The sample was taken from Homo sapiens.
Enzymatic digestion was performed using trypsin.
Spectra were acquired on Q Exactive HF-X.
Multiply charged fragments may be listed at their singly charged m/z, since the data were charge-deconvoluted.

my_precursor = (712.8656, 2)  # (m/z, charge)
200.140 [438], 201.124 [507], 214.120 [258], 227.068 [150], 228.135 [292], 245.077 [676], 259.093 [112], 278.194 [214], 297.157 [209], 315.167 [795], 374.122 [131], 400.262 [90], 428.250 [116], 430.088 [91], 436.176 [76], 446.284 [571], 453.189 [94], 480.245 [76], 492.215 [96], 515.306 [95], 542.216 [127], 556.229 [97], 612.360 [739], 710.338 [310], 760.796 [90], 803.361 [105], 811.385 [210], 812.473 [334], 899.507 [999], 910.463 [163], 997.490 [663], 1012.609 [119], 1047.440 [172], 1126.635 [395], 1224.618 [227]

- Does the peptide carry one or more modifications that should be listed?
  Yes. Modification entry: phosphorylation on S9 and a heavy SILAC label on R13.

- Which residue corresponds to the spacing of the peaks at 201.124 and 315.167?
  The gap is 114.043, which matches asparagine (N), residue mass 114.043.

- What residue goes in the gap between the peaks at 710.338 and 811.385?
  Peak-to-peak difference 101.047; matches threonine (T), residue mass 101.048.

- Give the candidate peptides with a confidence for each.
  TVNLSVTPS[Phospho]PAPR[Label:13C(6)]
How sure: 0.85
Could also be: TVNLSVT[Phospho]PSPAPR[Label:13C(6)] 0.15
Same sequence; the site is what is uncertain.

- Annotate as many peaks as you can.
  200.140 → int. NL-28
201.124 → b2
214.120 → int. VN
228.135 → int. NL
278.194 → y2
297.157 → b3-18
315.167 → b3
400.262 → a4
428.250 → b4
446.284 → y4
515.306 → y5-98
612.360 → y6-98
710.338 → y6
811.385 → y7
899.507 → y9-98
910.463 → y8
997.490 → y9
1012.609 → y10-98
1126.635 → y11-98
1224.618 → y11

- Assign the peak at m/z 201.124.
  Ion b2 is the peak at m/z 201.124: the first 2 residues (TV), charge 1+.

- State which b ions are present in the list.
  b2, b3 and b4.

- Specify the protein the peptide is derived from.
  Phosphatase and actin regulator 4 (PHACTR4, Q8IZ21), residues 220 to 232.

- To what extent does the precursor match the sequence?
  Taking 712.8657 as the calculated m/z, the error equals -0.1 ppm.